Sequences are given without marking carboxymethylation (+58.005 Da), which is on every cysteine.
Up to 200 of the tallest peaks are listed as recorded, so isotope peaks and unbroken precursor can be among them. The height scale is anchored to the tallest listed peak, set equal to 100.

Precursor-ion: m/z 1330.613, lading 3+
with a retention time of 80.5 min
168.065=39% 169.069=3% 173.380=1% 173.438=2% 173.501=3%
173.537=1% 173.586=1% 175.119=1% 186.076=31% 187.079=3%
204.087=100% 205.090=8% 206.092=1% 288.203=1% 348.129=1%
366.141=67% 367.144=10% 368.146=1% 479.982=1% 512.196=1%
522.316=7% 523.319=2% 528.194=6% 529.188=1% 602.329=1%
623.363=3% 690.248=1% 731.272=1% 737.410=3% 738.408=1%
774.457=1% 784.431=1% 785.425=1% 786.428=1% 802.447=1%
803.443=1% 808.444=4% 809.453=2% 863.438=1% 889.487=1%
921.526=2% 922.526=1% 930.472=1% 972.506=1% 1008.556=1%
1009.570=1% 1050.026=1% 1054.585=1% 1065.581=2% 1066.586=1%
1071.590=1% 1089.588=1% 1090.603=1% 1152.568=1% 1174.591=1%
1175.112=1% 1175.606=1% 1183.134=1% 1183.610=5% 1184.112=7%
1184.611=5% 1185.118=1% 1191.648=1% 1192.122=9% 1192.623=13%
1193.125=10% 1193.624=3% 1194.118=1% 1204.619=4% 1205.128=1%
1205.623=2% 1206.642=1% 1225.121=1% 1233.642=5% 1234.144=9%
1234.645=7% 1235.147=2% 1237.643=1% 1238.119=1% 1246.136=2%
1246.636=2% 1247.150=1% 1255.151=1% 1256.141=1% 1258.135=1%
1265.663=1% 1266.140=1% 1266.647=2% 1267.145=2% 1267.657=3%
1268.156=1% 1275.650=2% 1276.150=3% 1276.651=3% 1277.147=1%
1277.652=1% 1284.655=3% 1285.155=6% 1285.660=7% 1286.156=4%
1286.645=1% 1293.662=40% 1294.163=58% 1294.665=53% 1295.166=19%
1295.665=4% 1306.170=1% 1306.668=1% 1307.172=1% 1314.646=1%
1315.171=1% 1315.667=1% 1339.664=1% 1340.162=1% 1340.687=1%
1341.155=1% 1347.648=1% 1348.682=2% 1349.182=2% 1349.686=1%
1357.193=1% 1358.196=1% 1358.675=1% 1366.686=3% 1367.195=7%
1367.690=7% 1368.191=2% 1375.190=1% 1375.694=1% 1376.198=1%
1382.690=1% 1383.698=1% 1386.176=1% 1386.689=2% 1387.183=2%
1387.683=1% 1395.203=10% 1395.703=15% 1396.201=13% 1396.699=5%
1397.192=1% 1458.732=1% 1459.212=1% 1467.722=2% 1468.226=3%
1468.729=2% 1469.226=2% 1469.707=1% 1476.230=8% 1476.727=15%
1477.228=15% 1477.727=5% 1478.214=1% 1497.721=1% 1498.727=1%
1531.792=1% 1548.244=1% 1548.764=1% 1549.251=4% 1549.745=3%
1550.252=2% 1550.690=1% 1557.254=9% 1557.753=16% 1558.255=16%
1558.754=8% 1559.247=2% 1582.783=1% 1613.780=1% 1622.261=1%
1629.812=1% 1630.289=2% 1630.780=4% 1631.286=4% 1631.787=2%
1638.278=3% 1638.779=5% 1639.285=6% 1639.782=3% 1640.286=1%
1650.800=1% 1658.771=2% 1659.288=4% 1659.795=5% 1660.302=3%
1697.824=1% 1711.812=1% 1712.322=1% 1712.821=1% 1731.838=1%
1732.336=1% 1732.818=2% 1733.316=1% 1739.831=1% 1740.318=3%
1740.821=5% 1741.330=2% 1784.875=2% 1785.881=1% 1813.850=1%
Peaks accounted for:
oxonium HexNAc 204.087
oxonium HexHexNAc 366.141
Y1²⁺+i 1294.163
Y1²⁺+2i 1294.665
Y1²⁺ 1293.662
oxonium HexNAc-2H2O 168.065
oxonium HexNAc-H2O 186.076
Y1²⁺+3i 1295.166
Y4²⁺+i 1557.753
Y4²⁺+2i 1558.255
Y3²⁺+i 1476.727
Y2²⁺+i 1395.703
Y3²⁺+2i 1477.228
Y0²⁺+i 1192.623
Y2²⁺+2i 1396.201
oxonium HexHexNAc+i 367.144
Y0²⁺+2i 1193.125
Y2²⁺ 1395.203
Y0²⁺ 1192.122
Y4²⁺ 1557.254
Y3²⁺ 1476.230
oxonium HexNAc+i 205.090
Y4²⁺+3i 1558.754
Y1+Fuc²⁺+2i 1367.690
Y1+Fuc²⁺+i 1367.195
y4 522.316
oxonium Hex2HexNAc 528.194
Y5²⁺+2i 1639.285
Y3²⁺+3i 1477.727
Y5²⁺+i 1638.779
Y2²⁺+3i 1396.699
y7 808.444
b12 1204.619
oxonium HexNAc-2H2O+i 169.069
Y0²⁺+3i 1193.624
y6 737.410
Y1+Fuc²⁺ 1366.686
Y5²⁺+3i 1639.782
Y5²⁺ 1638.278
y5 623.363
oxonium HexNAc-H2O+i 187.079
Y1+Fuc²⁺+3i 1368.191
b12+i 1205.623
y10 1065.581
y8 921.526
y4+i 523.319
y7+i 809.453
y1 175.119
oxonium HexHexNAc+2i 368.146
y9 1008.556
b8-NH3 785.425
b8 802.447
y10+i 1066.586
b11 1089.588
y6+i 738.408
y8+i 922.526
oxonium HexNAc+2i 206.092
b8+i 803.443
b8-NH3+i 786.428
Candidate: LGLGFNSISTVDN[Glycan:HexNAc4Hex4Fuc1]GSLANTPHLR
Confidence in the match: fairly confident, 90%
Formula: C165H269N35O78 | Theoretical neutral mass: 3988.8159 Da | Bond coverage: 11 of 22 | Precursor neutral mass: 3988.817 Da | Order not shown by the fragments: L1-I8, S9-V11, P20-L22

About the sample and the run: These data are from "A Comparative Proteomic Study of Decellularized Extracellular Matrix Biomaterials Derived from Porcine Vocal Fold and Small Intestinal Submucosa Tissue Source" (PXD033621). Species: Sus scrofa. Conditions of this sample: material: small intestinal submucosa; treatment: decellularized (commercial). Protein digestion was performed with trypsin. Acquired on Orbitrap Fusion.